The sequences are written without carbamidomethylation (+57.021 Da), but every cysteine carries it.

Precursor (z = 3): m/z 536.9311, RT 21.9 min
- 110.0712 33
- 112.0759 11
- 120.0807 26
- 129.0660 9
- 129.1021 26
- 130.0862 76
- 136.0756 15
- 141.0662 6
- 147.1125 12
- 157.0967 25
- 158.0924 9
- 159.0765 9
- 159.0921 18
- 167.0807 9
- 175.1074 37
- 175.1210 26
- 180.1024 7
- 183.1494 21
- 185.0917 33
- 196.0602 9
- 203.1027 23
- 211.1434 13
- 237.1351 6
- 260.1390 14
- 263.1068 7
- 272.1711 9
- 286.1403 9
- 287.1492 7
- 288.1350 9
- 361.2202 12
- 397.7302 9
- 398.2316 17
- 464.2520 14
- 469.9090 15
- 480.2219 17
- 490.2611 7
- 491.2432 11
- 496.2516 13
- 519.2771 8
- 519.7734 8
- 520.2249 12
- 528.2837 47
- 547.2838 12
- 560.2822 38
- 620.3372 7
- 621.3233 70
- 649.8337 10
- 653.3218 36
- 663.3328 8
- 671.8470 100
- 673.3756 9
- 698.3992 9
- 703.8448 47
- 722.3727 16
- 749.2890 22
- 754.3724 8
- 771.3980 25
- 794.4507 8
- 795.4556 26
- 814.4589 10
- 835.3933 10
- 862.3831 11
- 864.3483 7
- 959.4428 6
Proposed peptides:
- TTTWQRPTM(ox)ESVR (confidence 0.99)
Modified residues: oxidation on M9; Chemical formula: C67H109N21O23S; Monoisotopic mass: 1607.7726 Da; Matched intensity: 50%; Backbone bonds with an ion: 9 of 12; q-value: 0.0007; Protein: NEDD4-like E3 ubiquitin-protein ligase WWP1 (WWP1, Q9H0M0); Residues: 406-418; Precursor neutral mass: 1607.771 Da; Residues the ladder does not order: P7-M9, S11-V12
Fragment assignments:
- 110.0712 33 = ?
- 112.0759 11 = ?
- 120.0807 26 = ?
- 129.0660 9 = ?
- 129.1021 26 = ?
- 130.0862 76 = ?
- 136.0756 15 = ?
- 141.0662 6 = ?
- 147.1125 12 = ?
- 157.0967 25 = ?
- 158.0924 9 = y1-17
- 159.0765 9 = ?
- 159.0921 18 = W immonium
- 167.0807 9 = ?
- 175.1074 37 = a2
- 175.1210 26 = y1
- 180.1024 7 = ?
- 183.1494 21 = ?
- 185.0917 33 = b2-18
- 196.0602 9 = ?
- 203.1027 23 = b2
- 211.1434 13 = ?
- 237.1351 6 = ?
- 260.1390 14 = ?
- 263.1068 7 = ?
- 272.1711 9 = ?
- 286.1403 9 = b3-18
- 287.1492 7 = ?
- 288.1350 9 = ?
- 361.2202 12 = y3
- 397.7302 9 = ?
- 398.2316 17 = ?
- 464.2520 14 = y8-64^2
- 469.9090 15 = ?
- 480.2219 17 = ?
- 490.2611 7 = y4
- 491.2432 11 = ?
- 496.2516 13 = y8^2
- 519.2771 8 = ?
- 519.7734 8 = ?
- 520.2249 12 = ?
- 528.2837 47 = y9-64^2
- 547.2838 12 = ?
- 560.2822 38 = y9^2
- 620.3372 7 = ?
- 621.3233 70 = y10-64^2
- 649.8337 10 = ?
- 653.3218 36 = y10^2
- 663.3328 8 = ?
- 671.8470 100 = y11-64^2
- 673.3756 9 = ?
- 698.3992 9 = ?
- 703.8448 47 = y11^2
- 722.3727 16 = y12-64^2
- 749.2890 22 = ?
- 754.3724 8 = y12^2
- 771.3980 25 = y7-64
- 794.4507 8 = ?
- 795.4556 26 = ?
- 814.4589 10 = ?
- 835.3933 10 = y7
- 862.3831 11 = ?
- 864.3483 7 = ?
- 959.4428 6 = ?

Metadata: The material is from Homo sapiens. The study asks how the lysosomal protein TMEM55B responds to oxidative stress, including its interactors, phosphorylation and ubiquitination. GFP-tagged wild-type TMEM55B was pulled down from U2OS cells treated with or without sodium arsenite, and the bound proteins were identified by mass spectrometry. Recorded for this sample: strain: U2OS; material: cells; genotype: TMEM55B wild type-GFP expression (adenovirus); extract: GFP pull-down, gel band, chymotrypsin digest. Instrument: Orbitrap Fusion Lumos, HCD.